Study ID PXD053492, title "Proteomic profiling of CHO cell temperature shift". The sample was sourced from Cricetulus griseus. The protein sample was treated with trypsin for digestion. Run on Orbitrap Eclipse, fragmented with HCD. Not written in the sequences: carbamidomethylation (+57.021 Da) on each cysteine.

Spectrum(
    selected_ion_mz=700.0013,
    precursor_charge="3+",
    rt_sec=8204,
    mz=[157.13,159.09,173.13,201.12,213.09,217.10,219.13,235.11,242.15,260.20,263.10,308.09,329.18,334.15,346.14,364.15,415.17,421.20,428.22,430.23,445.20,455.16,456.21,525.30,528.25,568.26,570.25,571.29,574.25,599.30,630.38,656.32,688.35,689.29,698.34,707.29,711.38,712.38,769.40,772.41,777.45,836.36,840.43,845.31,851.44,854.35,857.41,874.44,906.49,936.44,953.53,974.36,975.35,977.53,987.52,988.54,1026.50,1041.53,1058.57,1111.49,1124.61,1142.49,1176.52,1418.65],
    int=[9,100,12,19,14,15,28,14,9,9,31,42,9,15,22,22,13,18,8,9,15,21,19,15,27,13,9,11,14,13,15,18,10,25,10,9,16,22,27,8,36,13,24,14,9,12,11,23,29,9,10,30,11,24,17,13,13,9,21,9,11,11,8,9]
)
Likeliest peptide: FDTVEDFWALYNHIQLS
Chance of being right: 99%
Monoisotopic mass: 2096.9844 Da
Mass error: -1.1 ppm
Matched intensity: 42%
Bonds covered: 9 of 16
Measured neutral mass: 2096.982 Da
Termini: one end was not made by the enzyme
Explained peaks:
imm(W): 159.09
y2-H2O: 201.12
y2: 219.13
a2: 235.11
b2: 263.10
y3-H2O: 329.18
b3-H2O: 346.14
b3: 364.15
YNH internal: 415.17
LYNH internal: 528.25
b5-H2O: 574.25
b6-H2O: 689.29
b6: 707.29
y6: 711.38
b7-H2O: 836.36
b7: 854.35
y7-NH3: 857.41
y7: 874.44
y8: 987.52
y9-NH3: 1041.53
y9: 1058.57
b9: 1111.49